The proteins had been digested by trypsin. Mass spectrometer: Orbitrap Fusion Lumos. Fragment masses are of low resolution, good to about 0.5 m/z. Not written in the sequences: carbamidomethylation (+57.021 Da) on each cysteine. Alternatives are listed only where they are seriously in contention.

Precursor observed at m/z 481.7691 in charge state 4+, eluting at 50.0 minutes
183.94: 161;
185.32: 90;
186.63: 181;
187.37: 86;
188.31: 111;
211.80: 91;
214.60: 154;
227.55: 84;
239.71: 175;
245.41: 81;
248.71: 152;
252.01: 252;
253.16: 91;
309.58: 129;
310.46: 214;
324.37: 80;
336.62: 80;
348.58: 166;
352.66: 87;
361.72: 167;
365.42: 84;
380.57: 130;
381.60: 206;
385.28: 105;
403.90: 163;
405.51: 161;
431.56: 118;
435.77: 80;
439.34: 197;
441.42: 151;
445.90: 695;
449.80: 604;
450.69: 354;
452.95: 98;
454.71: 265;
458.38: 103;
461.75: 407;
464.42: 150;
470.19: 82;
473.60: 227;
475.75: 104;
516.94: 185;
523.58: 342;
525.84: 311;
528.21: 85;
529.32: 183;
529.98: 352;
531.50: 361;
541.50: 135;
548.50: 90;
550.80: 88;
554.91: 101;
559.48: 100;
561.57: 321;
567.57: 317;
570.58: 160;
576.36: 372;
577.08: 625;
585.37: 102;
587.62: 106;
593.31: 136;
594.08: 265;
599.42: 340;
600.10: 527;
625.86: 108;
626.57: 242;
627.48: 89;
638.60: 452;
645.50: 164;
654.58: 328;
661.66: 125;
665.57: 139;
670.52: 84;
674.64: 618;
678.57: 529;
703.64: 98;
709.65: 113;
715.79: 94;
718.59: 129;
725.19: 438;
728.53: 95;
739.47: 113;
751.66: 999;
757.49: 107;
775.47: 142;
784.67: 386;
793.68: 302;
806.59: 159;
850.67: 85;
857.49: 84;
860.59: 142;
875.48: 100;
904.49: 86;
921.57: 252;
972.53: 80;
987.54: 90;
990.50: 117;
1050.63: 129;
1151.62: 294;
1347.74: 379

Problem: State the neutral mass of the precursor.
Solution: A neutral mass of 1923.047 Da follows from (m/z − 1.00728) × 4.

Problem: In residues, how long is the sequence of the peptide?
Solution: A total of 18 residues.

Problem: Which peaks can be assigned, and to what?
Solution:
* 458.38 = b5-18
* 525.84 = y9^2
* 531.50 = y5
* 576.36 = y10^2
* 599.42 = y16^3
* 625.86 = y11^2
* 674.64 = y12^2
* 678.57 = y6
* 725.19 = y13^2
* 793.68 = y14^2
* 806.59 = y7
* 921.57 = y8
* 1050.63 = y9
* 1151.62 = y10
* 1347.74 = y12

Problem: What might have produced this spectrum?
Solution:
* GAPLHTPVTEDKFGILTK [secure, 99%]

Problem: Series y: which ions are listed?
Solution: y5, y6, y7, y8, y9, y10, y11, y12, y13, y14 and y16.